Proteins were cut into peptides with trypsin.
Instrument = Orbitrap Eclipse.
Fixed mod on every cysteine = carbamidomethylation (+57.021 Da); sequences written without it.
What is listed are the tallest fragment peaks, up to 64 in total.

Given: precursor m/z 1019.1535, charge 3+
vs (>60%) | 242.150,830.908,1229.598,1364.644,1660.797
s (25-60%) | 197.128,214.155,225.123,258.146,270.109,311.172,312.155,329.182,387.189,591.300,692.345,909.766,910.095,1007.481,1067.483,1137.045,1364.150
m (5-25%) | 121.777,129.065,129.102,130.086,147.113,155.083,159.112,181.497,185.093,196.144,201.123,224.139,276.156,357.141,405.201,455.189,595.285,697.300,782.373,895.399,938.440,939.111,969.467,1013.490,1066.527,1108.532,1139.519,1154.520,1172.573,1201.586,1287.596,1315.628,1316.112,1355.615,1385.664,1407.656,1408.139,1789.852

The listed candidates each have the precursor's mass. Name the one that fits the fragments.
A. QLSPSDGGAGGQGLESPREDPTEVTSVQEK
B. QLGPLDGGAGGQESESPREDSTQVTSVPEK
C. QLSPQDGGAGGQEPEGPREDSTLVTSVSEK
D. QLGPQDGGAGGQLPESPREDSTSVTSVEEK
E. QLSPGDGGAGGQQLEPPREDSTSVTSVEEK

E - QLSPGDGGAGGQQLEPPREDSTSVTSVEEK.

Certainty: 99%
Peak annotations:
129.065: internal GA
129.102: y_1-H2O+
130.086: y_1-NH3+
147.113: y_1+
155.083: internal PG
185.093: internal SP
201.123: internal LS
214.155: a_2+
224.139: b_2-H2O+
225.123: b_2-NH3+
242.150: b_2+
258.146: y_2-H2O+
270.109: internal PGD
276.156: y_2+
311.172: b_3-H2O+
312.155: b_3-NH3+
329.182: b_3+
357.141: internal SPGD
387.189: y_3-H2O+
405.201: y_3+
455.189: internal PGDGGA
591.300: y_5+
595.285: internal PPRED
692.345: y_6+
782.373: y_14++
830.908: y_15++
909.766: y_27+++
910.095: y_27+++ iso1
1007.481: y_18-NH3++
1013.490: prec-NH3+++
1066.527: y_10+
1108.532: y_20++
1137.045: y_21++
1172.573: y_22++
1229.598: y_24++
1315.628: y_26++
1355.615: y_27-NH3++
1364.150: y_27++
1364.644: y_27++ iso1
1407.656: y_28++
1660.797: y_15+
1789.852: y_16+